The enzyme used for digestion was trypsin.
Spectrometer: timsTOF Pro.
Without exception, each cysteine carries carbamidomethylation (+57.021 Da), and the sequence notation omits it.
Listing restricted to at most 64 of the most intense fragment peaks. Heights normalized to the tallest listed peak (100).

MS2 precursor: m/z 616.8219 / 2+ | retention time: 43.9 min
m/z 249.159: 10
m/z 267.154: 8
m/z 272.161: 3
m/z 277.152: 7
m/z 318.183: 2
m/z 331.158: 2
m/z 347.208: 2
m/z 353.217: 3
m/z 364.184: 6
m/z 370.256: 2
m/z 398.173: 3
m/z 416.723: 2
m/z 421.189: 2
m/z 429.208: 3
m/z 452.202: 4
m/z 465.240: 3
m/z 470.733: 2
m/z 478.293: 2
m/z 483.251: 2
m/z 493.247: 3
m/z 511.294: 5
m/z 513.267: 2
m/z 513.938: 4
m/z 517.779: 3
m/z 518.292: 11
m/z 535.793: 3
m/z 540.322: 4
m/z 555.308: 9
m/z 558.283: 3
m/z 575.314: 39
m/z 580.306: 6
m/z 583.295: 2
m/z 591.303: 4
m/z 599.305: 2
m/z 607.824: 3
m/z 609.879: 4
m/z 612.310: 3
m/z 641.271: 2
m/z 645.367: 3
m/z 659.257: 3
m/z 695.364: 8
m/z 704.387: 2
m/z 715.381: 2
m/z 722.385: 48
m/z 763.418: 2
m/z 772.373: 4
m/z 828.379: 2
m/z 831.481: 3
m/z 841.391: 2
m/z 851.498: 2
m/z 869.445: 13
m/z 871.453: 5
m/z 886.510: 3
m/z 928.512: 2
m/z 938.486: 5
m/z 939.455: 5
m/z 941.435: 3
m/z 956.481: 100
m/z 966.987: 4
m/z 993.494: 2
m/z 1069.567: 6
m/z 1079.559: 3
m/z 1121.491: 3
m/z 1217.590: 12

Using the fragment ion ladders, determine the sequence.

Converting the precursor at m/z 616.8219 (2+) to neutral mass gives 1231.629 Da.

From the C-terminus, the y series, with water plus one proton (19.018) as its origin:
y? 518.292: +499.274 = an unresolved gap
y? 575.314: +57.022 = G
y? 722.385: +147.071 = F
y? 869.445: +147.060 = F
y? 956.481: +87.036 = S
y? 1069.567: +113.086 = L/I
Final y -> MH+: 163.07 = Y

For the b series, read from the N-terminus and start from a proton (1.007):
b2 277.152: +276.145 = a gap (could be L/I + Y, in either order)
b3 364.184: +87.032 = S
b? 772.373: +408.189 = an unresolved gap
Subtract the last b ion from the whole peptide (MH+, less water): 442.25 = an unresolved gap

Given the precursor mass, the b ion at 772.373 and the y ion at 518.292 break bonds that are 57.02 apart: G

Partial sequence: YLSFFGG[442.25 Da]. Mass does not tell L from I, so L stands for either.

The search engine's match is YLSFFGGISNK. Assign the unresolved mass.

442.25 Da is ISNK, whose residues add up to 442.254.
Whole peptide: calculated 1231.624 Da, measured 1231.629.

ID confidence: confident, 99%
Fragment ions: 518.292 = y5, 575.314 = y6, 722.385 = y7, 869.445 = y8, 956.481 = y9, 1069.567 = y10, 277.152 = b2, 364.184 = b3, 772.373 = b7, 331.158 = y3-NH3, 558.283 = y6-NH3, 938.486 = y9-H2O, 939.455 = y9-NH3, 493.247 = b4-H2O, 249.159 = a2, 607.824 = parent-H2O^2+